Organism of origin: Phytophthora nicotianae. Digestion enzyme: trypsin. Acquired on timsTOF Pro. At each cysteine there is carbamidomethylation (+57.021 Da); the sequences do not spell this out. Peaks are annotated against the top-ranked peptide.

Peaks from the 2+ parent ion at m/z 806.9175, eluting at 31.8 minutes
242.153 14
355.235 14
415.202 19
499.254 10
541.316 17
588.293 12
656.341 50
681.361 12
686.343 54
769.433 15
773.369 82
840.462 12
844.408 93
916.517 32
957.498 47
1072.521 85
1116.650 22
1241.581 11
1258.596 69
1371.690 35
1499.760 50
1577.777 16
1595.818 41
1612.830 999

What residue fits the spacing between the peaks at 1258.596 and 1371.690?
For a gap of 113.094, the match is leucine or isoleucine (L/I), with residue mass 113.084.

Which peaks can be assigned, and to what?
242.153 is b2; 355.235 is b3; 415.202 is int. LWD; 541.316 is b4; 588.293 is y4; 656.341 is b5; 686.343 is y11++; 769.433 is b6; 773.369 is y6; 840.462 is b7; 844.408 is y7; 957.498 is y8; 1072.521 is y9; 1241.581 is y10-NH3; 1258.596 is y10; 1371.690 is y11; 1499.760 is y12; 1612.830 is parent

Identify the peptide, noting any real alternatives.
1. LQLWDIAGQEHFR [99%]

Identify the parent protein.
Ras-related protein Rab (AM587_10012969, A0A0W8DX21), residues 64 to 76 (shared; other genes: 1).

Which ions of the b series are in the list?
b2, b3, b4, b5, b6 and b7.

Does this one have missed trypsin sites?
Zero.